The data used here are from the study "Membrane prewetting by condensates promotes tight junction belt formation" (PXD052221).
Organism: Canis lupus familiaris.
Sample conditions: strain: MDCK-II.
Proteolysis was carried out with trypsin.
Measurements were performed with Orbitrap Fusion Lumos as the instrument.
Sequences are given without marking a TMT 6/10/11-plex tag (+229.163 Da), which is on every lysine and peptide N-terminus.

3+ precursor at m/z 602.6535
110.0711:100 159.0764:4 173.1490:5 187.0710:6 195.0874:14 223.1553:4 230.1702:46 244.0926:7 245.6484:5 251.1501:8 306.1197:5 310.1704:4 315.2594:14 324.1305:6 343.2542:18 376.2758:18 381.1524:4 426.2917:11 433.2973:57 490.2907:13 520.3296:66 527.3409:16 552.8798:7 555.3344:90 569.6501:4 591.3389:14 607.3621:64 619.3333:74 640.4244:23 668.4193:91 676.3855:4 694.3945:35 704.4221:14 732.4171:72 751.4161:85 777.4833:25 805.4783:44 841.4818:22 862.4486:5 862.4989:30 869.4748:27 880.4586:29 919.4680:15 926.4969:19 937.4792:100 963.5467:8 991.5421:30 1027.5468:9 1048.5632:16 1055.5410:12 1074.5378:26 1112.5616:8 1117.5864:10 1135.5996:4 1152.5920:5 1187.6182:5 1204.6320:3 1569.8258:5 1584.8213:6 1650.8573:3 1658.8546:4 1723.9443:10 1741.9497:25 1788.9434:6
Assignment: LM[Oxidation]ELHGEGSSSGK (confidence 99%)
Mods: oxidation on M2; Calculated monoisotopic mass: 1804.9395 Da; Precursor error: -0.5 ppm; Cleavages seen: 12 of 12; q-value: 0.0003; Neutral mass: 1804.939 Da; Stretches of unproven order: none
Explained peaks:
110.0711 100 H immonium
159.0764 4 internal GE-CO
173.1490 5 ?
187.0710 6 internal GE
195.0874 14 internal HG
223.1553 4 internal LH-CO
230.1702 46 tag ion
244.0926 7 internal GEG
245.6484 5 ?
251.1501 8 internal LH
306.1197 5 internal HGE-H2O
310.1704 4 ?
315.2594 14 a1
324.1305 6 internal HGE
343.2542 18 b1
376.2758 18 y1
381.1524 4 internal HGEG
426.2917 11 b2-CH4SO
433.2973 57 y2
490.2907 13 b2
520.3296 66 y3
527.3409 16 ?
552.8798 7 ?
555.3344 90 b3-CH4SO
569.6501 4 ?
591.3389 14 a3
607.3621 64 y4
619.3333 74 b3
640.4244 23 ?
668.4193 91 b4-CH4SO
676.3855 4 y5-H2O
694.3945 35 y5
704.4221 14 a4
732.4171 72 b4
751.4161 85 y6
777.4833 25 ?
805.4783 44 b5-CH4SO
841.4818 22 a5
862.4486 5 y7-H2O
862.4989 30 b6-CH4SO
869.4748 27 b5
880.4586 29 y7
919.4680 15 y8-H2O
926.4969 19 b6
937.4792 100 y8
963.5467 8 ?
991.5421 30 b7-CH4SO
1027.5468 9 a7
1048.5632 16 b8-CH4SO
1055.5410 12 b7
1074.5378 26 y9
1112.5616 8 b8
1117.5864 10 ?
1135.5996 4 b9-CH4SO
1152.5920 5 ?
1187.6182 5 y10
1204.6320 3 ?
1569.8258 5 ?
1584.8213 6 ?
1650.8573 3 ?
1658.8546 4 ?
1723.9443 10 ?
1741.9497 25 ?
1788.9434 6 ?